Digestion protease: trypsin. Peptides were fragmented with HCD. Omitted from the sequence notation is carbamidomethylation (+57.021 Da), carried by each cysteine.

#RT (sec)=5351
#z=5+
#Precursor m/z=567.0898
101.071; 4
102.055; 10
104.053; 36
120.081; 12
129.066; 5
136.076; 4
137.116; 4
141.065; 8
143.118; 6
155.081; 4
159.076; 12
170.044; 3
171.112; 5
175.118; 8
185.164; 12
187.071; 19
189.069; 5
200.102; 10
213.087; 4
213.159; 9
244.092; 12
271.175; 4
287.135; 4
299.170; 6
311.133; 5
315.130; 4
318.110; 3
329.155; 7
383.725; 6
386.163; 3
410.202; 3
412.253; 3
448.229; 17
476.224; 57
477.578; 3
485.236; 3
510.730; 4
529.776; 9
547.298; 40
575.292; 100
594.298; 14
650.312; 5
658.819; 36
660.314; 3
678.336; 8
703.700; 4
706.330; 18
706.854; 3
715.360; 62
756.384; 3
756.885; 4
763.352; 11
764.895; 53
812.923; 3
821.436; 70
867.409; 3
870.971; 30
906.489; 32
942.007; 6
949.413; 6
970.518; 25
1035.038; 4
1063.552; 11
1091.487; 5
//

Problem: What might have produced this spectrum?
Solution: RDGFVMGEGAAVLVLEEYEHAVQRR, 99%

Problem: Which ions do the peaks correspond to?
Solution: [(101.071, "imm Q"), (102.055, "imm E"), (104.053, "imm M"), (120.081, "imm F"), (129.066, "int(GA)"), (136.076, "imm Y"), (143.118, "int(AV-CO)"), (159.076, "int(GE-CO)"), (171.112, "int(AV)"), (175.118, "y1"), (185.164, "int(VL-CO)"), (187.071, "int(GE)"), (189.069, "int(MG)"), (200.102, "int(GAA)"), (213.159, "int(VL)"), (244.092, "int(GEG)"), (299.170, "int(AVQ)"), (315.130, "int(GEGA)"), (318.110, "int(MGE)"), (329.155, "b3"), (383.725, "y6²⁺"), (448.229, "a4"), (476.224, "b4"), (510.730, "b10²⁺"), (529.776, "y8²⁺"), (547.298, "a5"), (575.292, "b5"), (594.298, "y9²⁺"), (658.819, "y10²⁺"), (678.336, "a6"), (706.330, "b6"), (706.854, "y11-NH3²⁺"), (715.360, "y11²⁺"), (756.384, "y12-NH3²⁺"), (756.885, "y12-NH3²⁺ M+1"), (763.352, "b7"), (764.895, "y12²⁺"), (812.923, "y13-NH3²⁺"), (821.436, "y13²⁺"), (870.971, "y14²⁺"), (906.489, "y15²⁺"), (942.007, "y16²⁺"), (949.413, "b9"), (970.518, "y17²⁺"), (1035.038, "y18²⁺"), (1063.552, "y19²⁺"), (1091.487, "b11")]